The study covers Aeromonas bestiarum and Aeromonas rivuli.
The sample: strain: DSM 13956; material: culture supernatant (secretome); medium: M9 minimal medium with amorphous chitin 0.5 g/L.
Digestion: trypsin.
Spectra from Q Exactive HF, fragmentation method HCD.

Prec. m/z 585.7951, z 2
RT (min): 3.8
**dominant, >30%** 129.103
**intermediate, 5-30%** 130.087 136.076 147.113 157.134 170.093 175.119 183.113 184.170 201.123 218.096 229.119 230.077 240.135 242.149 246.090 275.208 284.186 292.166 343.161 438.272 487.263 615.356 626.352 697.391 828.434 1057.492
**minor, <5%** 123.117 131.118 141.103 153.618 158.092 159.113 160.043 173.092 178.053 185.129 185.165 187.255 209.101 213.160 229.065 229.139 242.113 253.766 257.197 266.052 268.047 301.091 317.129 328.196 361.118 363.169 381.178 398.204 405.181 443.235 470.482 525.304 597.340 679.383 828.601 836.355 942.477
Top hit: IDNMATSYKK (almost certain, 99%)
Modifications: none; Elemental formula: C50H83N13O17S; Precursor error: +0.5 ppm; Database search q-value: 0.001
Peak labels: y1 +K = 147.113, y2 +K = 275.208, y3 +Y = 438.272, y4 +S = 525.304, y5 +T = 626.352, y6 +A = 697.391, y7 +M = 828.434, y8 +N = 942.477, y9 +D = 1057.492, b2 +ID = 229.119, b3 +N = 343.161, y1-18 = 129.103, y1-17 = 130.087, y2-18 = 257.197, y6-18 = 679.383, a2 = 201.123, NMA internal = 317.129, DNM internal = 361.118, imm Y = 136.076